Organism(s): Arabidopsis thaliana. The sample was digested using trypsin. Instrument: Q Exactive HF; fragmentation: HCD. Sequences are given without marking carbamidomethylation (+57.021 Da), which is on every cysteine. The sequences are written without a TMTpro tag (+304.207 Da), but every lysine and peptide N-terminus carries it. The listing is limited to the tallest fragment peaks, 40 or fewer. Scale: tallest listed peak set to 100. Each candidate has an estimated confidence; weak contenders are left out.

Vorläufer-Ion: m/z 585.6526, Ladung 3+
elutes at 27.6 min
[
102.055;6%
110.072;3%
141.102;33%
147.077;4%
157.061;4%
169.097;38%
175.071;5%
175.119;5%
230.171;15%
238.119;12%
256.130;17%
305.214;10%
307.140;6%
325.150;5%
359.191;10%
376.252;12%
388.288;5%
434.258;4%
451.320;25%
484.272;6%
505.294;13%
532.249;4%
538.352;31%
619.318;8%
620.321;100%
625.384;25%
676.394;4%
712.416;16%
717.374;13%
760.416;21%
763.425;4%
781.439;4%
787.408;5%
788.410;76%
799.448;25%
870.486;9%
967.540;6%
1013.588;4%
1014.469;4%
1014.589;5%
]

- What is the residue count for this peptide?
  It contains 12 residues.

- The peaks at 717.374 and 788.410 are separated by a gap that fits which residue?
  The residue mass of alanine (A) is 71.037, which matches the gap of 71.036.

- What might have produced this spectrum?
  AEDPAPASSSSK
Probability: 0.99
Lower-ranked matches: none

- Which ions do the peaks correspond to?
  102.055 → imm E
141.102 → PA-CO internal
147.077 → SS-CO internal
157.061 → SS-H2O internal
169.097 → PA internal
175.071 → SS internal
238.119 → PAS-H2O internal
256.130 → PAS internal
305.214 → whole tag
376.252 → b1
451.320 → y1
484.272 → y7²⁺
505.294 → b2
538.352 → y2
620.321 → b3
625.384 → y3
712.416 → y4
717.374 → b4
760.416 → a5
781.439 → y5-H2O
788.410 → b5
799.448 → y5
870.486 → y6
967.540 → y7